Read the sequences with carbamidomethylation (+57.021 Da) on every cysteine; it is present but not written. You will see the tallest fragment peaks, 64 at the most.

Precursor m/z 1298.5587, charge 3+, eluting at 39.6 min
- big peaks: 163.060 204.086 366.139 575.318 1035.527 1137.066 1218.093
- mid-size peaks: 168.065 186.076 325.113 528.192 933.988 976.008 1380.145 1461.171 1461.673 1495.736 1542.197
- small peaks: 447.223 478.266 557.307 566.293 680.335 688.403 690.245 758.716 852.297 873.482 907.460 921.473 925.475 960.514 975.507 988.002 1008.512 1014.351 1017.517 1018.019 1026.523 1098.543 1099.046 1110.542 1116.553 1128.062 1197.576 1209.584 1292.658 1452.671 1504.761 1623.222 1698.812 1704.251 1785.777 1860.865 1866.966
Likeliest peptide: LDLSHNN[Glycan:HexNAc2Hex10]LSGQIPPSFK [90%]
PTMs: an N-glycan of composition HexNAc2Hex10 on N7; Matched intensity: 65%; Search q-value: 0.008; Order taken from the database: L1-H5, N7-L8, G10-Q11, P14-K17
Labelled peaks:
- y4, 478.266
- y5, 575.318
- y6, 688.403
- y8, 873.482
- y9, 960.514
- b5, 566.293
- b6, 680.335
- b8, 907.460
- b12, 1292.658
- y5-H2O, 557.307
- oxonium HexNAc-2H2O, 168.065
- oxonium HexNAc-H2O, 186.076
- oxonium HexNAc, 204.086
- oxonium HexHexNAc, 366.139
- oxonium Hex2HexNAc, 528.192
- Y0 2+, 933.988
- Y1 2+, 1035.527
- Y2 2+, 1137.066
- Y3 2+, 1218.093
- Y5 2+, 1380.145
- Y0, 1866.966

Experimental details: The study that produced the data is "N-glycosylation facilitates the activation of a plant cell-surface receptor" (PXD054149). Sample source (organism): Arabidopsis thaliana. Experimental condition: material: seedlings, MIK2-HA gel band; genotype: 35S::MIK2-HA overexpression; time: 2 weeks; medium: 1/2 MS plates; extract: anti-HA immunoprecipitation, in-gel trypsin digest. Digestion: trypsin. Fragmentation: HCD; instrument: Orbitrap Fusion Lumos.